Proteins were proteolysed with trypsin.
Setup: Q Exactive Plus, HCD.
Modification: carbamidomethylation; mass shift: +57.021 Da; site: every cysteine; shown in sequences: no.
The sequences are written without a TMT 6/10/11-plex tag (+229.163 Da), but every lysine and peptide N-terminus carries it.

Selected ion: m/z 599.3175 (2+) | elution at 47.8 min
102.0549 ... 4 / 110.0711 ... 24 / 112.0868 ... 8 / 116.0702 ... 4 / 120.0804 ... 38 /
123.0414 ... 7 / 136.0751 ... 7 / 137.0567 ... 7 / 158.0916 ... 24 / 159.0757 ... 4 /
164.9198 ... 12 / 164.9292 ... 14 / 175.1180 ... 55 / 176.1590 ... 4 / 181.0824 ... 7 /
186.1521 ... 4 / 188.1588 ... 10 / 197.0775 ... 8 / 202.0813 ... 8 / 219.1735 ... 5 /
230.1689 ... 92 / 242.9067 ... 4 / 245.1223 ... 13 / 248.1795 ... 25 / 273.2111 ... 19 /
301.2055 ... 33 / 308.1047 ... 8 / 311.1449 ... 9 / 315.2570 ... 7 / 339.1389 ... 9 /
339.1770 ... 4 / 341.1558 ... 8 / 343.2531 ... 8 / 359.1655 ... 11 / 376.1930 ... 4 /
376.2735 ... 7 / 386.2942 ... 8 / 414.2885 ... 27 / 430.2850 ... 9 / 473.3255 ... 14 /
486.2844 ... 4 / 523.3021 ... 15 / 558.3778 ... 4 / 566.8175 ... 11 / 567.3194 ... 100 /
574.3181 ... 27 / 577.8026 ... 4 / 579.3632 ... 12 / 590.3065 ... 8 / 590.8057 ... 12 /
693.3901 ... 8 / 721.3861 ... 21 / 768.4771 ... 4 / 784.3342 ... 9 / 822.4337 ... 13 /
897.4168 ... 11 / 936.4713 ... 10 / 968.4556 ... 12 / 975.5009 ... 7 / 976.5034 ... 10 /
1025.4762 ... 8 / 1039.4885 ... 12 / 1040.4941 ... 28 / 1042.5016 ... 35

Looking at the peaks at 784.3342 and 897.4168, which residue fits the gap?
A residue mass of 113.0841, that of leucine or isoleucine (L/I), matches the observed gap of 113.0826.

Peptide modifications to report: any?
No, none.

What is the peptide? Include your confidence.
#1 ALCFTNSR, probability 90%

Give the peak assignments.
| m/z | ion |
|---|---|
| 112.0868 | R-NH3 immonium |
| 120.0804 | F immonium |
| 158.0916 | y1-NH3 |
| 175.1180 | y1 |
| 230.1689 | cleaved tag |
| 245.1223 | y2-NH3 |
| 273.2111 | a1 |
| 301.2055 | b1 |
| 359.1655 | y3-NH3 |
| 376.1930 | y3 |
| 386.2942 | a2 |
| 414.2885 | b2 |
| 574.3181 | b3 |
| 590.3065 | p-H2O^2+ |
| 693.3901 | a4 |
| 721.3861 | b4 |
| 784.3342 | y6 |
| 822.4337 | b5 |
| 897.4168 | y7 |
| 936.4713 | b6 |

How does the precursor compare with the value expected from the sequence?
From the calculated m/z, 599.3160, an error of +2.5 ppm follows.